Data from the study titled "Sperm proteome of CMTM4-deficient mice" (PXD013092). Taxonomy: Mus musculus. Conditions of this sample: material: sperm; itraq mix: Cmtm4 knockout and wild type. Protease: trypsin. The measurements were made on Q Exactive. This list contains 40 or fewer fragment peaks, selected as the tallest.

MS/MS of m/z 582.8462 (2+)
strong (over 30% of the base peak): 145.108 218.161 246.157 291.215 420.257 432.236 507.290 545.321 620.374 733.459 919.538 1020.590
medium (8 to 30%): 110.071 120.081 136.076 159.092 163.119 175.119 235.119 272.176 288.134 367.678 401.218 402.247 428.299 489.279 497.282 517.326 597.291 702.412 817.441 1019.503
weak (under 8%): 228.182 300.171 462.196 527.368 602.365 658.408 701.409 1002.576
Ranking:
  [iTRAQ4plex]-TWLLSEK[iTRAQ4plex] (confidence 0.99)
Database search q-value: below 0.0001
Precursor neutral mass: 1163.678 Da
Residues whose order the peaks leave open: none
Fragment assignments:
mz,ion
507.290,y3
291.215,y1
620.374,y4
733.459,y5
246.157,b1
420.257,y2
218.161,a1
545.321,b3
919.538,y6
145.108,cleaved tag
432.236,b2
517.326,a3
402.247,y2-H2O
159.092,imm W
272.176,int. WL-CO
489.279,y3-H2O
300.171,int. WL
658.408,b4
602.365,y4-H2O